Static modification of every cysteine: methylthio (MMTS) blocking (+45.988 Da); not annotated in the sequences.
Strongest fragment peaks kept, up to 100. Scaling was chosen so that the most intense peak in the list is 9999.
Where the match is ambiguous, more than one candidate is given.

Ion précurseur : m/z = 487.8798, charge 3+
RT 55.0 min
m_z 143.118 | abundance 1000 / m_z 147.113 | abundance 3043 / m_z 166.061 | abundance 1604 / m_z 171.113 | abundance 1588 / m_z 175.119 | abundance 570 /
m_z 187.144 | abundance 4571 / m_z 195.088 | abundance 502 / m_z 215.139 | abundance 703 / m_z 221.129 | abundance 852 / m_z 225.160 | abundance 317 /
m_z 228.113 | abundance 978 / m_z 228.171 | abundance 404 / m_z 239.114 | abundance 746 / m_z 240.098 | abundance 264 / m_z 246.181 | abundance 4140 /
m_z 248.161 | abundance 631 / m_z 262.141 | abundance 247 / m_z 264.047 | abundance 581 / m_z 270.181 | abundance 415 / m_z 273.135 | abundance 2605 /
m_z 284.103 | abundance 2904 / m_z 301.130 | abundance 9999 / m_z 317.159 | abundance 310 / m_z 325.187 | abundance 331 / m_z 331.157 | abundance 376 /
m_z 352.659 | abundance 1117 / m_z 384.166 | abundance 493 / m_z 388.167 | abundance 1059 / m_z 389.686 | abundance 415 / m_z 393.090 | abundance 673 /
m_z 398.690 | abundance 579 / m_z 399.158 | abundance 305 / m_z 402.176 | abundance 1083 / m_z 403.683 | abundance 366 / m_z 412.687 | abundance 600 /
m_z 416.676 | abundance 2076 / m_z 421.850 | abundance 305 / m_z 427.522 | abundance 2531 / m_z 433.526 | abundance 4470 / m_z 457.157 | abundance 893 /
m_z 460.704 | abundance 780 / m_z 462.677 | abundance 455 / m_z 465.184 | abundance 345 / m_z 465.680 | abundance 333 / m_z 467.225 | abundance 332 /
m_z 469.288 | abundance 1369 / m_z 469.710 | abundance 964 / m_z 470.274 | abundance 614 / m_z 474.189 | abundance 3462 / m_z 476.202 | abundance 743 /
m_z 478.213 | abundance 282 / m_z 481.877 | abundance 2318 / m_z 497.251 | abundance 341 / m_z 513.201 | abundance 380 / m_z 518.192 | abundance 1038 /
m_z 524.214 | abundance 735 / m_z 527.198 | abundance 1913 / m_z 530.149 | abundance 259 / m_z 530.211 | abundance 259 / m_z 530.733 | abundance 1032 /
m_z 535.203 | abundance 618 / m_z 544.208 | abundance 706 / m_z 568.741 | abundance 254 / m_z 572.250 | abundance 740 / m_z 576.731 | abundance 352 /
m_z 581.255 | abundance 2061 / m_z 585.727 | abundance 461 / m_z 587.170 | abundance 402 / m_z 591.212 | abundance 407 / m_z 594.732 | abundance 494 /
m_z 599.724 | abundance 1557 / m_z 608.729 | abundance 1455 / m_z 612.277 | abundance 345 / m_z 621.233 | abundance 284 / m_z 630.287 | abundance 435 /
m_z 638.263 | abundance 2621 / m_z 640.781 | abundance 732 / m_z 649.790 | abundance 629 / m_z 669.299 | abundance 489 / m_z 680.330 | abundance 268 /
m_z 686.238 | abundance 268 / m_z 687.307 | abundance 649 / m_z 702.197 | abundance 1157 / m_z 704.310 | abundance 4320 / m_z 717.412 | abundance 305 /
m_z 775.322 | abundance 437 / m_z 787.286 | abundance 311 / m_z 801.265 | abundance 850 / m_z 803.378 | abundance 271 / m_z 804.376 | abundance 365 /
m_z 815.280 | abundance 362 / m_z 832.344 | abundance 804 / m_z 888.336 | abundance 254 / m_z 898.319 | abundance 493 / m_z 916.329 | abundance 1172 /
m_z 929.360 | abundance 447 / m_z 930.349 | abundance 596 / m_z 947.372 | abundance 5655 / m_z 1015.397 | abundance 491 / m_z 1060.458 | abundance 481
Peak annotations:
y1 +K 147.11
y2 +V 246.18
y5 +NCE 638.26
y6 +H 775.32
y6^2 388.17
y7 +G 832.34
y7^2 416.68
y8 +N[Deamidated] 947.37
y8^2 474.19
y9 +I 1060.46
y9^2 530.73
y10^2 +T 581.26
y11^2 +H 649.79
y11^3 433.53
b2 +YH 301.13
b3 +T 402.18
b5 +IN[Deamidated] 630.29
b6 +G 687.31
b7^2 +H 412.69
b8^2 +N 469.71
b9^2 +C 544.21
b10^2 +E 608.73
y2-H2O 228.17
y5-NH3 621.23
y8-H2O 929.36
y8-NH3 930.35
y8-H2O^2 465.18
y8-NH3^2 465.68
y10-H2O^2 572.25
y11-H2O^2 640.78
b3-H2O 384.17
b4-H2O 497.25
b5-H2O 612.28
b6-H2O 669.30
b7-H2O^2 403.68
b8-H2O^2 460.70
b9-H2O^2 535.20
b10-H2O^2 599.72
a2 273.14
parent-H2O^3 481.88
TI-CO internal 187.14
GH internal 195.09
TI internal 215.14
HT internal 239.11
NC internal 264.05
NCE internal 393.09
HTIN[Deamidated] internal 467.23
HNCE internal 530.15
Candidate sequences:
1. YHTIN[Deamidated]GHNCEVK	firm, 99%
PTMs: deamidation on N5; Elemental formula: C61H92N18O20S2; Matched intensity: 64%; Cleavages seen: 11 of 11; Observed mass: 1460.618 Da; Order not fixed by the main ion series: none

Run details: Sample origin: Mus musculus. The sample: strain: TSGFP trophoblast stem cell line; material: trophoblast stem cells; genotype: Tbl1x-3xFlag overexpression; treatment: PD0325901; dose: 3 µM; extract: anti-FLAG co-immunoprecipitation of nuclear extract, on-bead digest; method: Orbitrap Fusion Lumos. Digestion: trypsin. How were the ions fragmented? By HCD.